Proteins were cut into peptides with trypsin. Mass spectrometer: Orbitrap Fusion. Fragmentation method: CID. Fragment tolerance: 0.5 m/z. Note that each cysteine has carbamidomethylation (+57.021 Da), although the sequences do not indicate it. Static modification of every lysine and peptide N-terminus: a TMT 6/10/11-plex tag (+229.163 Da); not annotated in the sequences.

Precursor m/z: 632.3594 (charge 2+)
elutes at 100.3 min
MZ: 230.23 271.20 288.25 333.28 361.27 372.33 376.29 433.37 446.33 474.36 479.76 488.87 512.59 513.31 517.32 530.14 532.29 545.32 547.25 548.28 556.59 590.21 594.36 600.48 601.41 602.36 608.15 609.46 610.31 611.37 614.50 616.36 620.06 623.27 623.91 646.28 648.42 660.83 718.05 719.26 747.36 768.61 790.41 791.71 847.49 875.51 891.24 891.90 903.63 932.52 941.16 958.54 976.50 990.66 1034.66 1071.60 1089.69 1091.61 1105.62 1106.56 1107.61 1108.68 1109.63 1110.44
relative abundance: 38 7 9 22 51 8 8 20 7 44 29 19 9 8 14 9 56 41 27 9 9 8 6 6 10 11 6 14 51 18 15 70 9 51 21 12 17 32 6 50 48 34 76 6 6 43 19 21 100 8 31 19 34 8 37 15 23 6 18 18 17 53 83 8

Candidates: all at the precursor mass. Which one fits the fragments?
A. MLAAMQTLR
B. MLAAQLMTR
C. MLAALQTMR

A, i.e. MLAAMQTLR.

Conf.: confident, 99%
Fragment matches:
- y2-NH3, 271.20
- y2, 288.25
- a1, 333.28
- b1, 361.27
- y3-NH3, 372.33
- a2, 446.33
- b2, 474.36
- y4 or a3, 517.32
- b3, 545.32
- b4, 616.36
- parent-H2O^2, 623.27
- y5, 648.42
- y6, 719.26
- b5, 747.36
- y7, 790.41
- a6, 847.49
- b6, 875.51
- y8, 903.63
- b7-H2O, 958.54
- b7, 976.50
- b8-H2O, 1071.60
- b8, 1089.69